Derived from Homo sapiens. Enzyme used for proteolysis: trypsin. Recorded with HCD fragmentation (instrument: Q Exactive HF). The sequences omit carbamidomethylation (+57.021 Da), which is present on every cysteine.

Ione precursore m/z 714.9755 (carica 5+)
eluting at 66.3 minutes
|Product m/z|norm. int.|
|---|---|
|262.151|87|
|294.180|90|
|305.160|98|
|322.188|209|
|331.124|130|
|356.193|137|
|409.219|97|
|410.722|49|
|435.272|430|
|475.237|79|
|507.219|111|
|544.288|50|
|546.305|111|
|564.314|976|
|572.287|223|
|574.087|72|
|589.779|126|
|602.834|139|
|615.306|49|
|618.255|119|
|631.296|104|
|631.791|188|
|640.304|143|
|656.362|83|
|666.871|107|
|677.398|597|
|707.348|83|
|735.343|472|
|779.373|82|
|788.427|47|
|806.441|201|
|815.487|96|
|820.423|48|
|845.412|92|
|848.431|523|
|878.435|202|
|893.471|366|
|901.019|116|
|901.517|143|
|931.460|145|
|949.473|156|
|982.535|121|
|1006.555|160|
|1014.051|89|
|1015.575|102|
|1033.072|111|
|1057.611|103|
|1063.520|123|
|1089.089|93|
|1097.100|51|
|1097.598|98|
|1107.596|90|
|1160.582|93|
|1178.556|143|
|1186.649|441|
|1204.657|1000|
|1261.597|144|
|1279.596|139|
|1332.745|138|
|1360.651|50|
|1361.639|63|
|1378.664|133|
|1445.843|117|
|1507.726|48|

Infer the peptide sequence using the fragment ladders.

Converting the precursor at m/z 714.9755 (5+) to neutral mass gives 3569.841 Da.

y ions in order from the C-terminus, measured from water plus a proton (19.018):
y2 322.188: +303.170 = a mass that would fit F + R
y3 435.272: +113.084 = L/I
y4 564.314: +129.042 = E
y5 677.398: +113.084 = L/I
y6 806.441: +129.043 = E
y7 893.471: +87.030 = S
y8 1006.555: +113.084 = L/I
y9 1107.596: +101.041 = T
y10 1204.657: +97.061 = P
y11 1332.745: +128.088 = K
y12 1445.843: +113.098 = L/I
What remains between the final y ion and the whole peptide (MH+)? 2125.01 = a gap (residues unknown)

For the b series, read from the N-terminus and start from a proton (1.007):
b(n) 409.219: +408.212 = a gap (residues unknown)
b(n) 572.287: +163.068 = Y
b(n) 735.343: +163.056 = Y
b(n) 848.431: +113.088 = L/I
b(n) 949.473: +101.042 = T
b(n) 1063.520: +114.047 = N
b(n) 1178.556: +115.036 = D
b(n) 1279.596: +101.040 = T
b(n) 1378.664: +99.068 = V

The complement of y 1445.843 lies 747.35 from b 1378.664: a gap (residues unknown)

Result: [gap 408.212]YYLTNDTV[gap 747.35]LKPTLSELEL[gap 303.170], incomplete where a mass is shown. Leu and Ile weigh the same, so both are written L.

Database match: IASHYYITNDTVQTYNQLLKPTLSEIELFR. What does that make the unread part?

408.212 Da is IASH, whose residues add up to 408.212.
747.35 Da is QTYNQL, whose residues add up to 747.355.
303.170 Da is FR, whose residues add up to 303.170.
Total: 3569.841 Da calculated, 3569.841 Da from the precursor.

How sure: almost certain, 99%
Matched peaks: 305.160 [y2-NH3]; 322.188 [y2]; 331.124 [internal-TND]; 356.193 [internal-NQL]; 409.219 [b4]; 435.272 [y3]; 475.237 [b8++]; 507.219 [internal-QTYN]; 544.288 [a5]; 546.305 [y4-H2O]; 564.314 [y4]; 572.287 [b5]; 589.779 [b10++]; 602.834 [y10++]; 631.296 [b11-H2O++]; 631.791 [b11-NH3++]; 640.304 [b11++]; 666.871 [y11++]; 677.398 [y5]; 707.348 [a6]; 735.343 [b6]; 788.427 [y6-H2O]; 806.441 [y6]; 848.431 [b7]; 893.471 [y7]; 901.019 [y15++]; 901.517 [y15++ M+1]; 931.460 [b8-H2O]; 949.473 [b8]; 982.535 [y16++]; 1006.555 [y8]; 1033.072 [y17++]; 1063.520 [b9]; 1097.100 [y18++]; 1097.598 [y18++ M+1]; 1107.596 [y9]; 1178.556 [b10]; 1186.649 [y10-H2O]; 1204.657 [y10]; 1261.597 [b11-H2O]; 1279.596 [b11]; 1332.745 [y11]; 1360.651 [b12-H2O]; 1361.639 [b12-NH3]; 1378.664 [b12]; 1445.843 [y12]